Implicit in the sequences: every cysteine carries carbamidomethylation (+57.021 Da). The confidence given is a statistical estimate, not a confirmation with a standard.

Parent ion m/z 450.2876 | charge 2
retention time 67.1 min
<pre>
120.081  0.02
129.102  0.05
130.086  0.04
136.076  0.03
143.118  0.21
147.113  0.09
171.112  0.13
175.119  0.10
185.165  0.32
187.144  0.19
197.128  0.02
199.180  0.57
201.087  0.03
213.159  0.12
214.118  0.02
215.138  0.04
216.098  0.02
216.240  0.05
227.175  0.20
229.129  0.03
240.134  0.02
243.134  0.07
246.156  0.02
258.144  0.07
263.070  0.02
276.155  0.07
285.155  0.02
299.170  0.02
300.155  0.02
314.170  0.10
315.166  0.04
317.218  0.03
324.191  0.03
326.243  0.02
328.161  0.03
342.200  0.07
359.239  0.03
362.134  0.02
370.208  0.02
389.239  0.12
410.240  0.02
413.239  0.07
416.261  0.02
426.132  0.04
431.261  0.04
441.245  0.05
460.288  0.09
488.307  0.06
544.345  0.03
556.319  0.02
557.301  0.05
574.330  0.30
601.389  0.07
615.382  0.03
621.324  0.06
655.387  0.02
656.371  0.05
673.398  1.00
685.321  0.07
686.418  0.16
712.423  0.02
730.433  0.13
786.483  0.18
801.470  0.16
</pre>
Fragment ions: 175.119 (y1) | 185.165 (int. IV-CO) | 187.144 (int. TL-CO) | 197.128 (int. TL-H2O) | 199.180 (a2) | 213.159 (int. IV) | 214.118 (int. VN) | 215.138 (int. TL) | 216.098 (int. NT) | 227.175 (b2) | 229.129 (y2-NH3) | 246.156 (y2) | 315.166 (int. VNT) | 326.243 (b3) | 359.239 (y3) | 460.288 (y4) | 556.319 (y5-H2O) | 557.301 (y5-NH3) | 574.330 (y5) | 655.387 (y6-H2O) | 656.371 (y6-NH3) | 673.398 (y6) | 786.483 (y7)
Hits: {"IIVNTLAR": "firm, 99%"}
Monoisotopic mass: 898.5600 Da
Intensity explained: 59%
Cleavages seen: 7 of 7
Measured neutral mass: 898.561 Da
Another precursor seems to contribute: VAELVIEK [z=2] - 147.113 (y1) | 171.112 (b2) | 276.155 (y2) | 300.155 (b3) | 389.239 (y3) | 413.239 (b4) | 488.307 (y4) | 601.389 (y5) | 730.433 (y6) | 801.470 (y7)

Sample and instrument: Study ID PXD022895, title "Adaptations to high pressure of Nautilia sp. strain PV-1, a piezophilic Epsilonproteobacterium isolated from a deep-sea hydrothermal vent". Sample from Nautilia sp. PV-1. Conditions of this sample: strain: PV-1; material: cells; genome: NZ_CP026530. For digestion, trypsin was used. Mass spectrometer used: Q Exactive HF.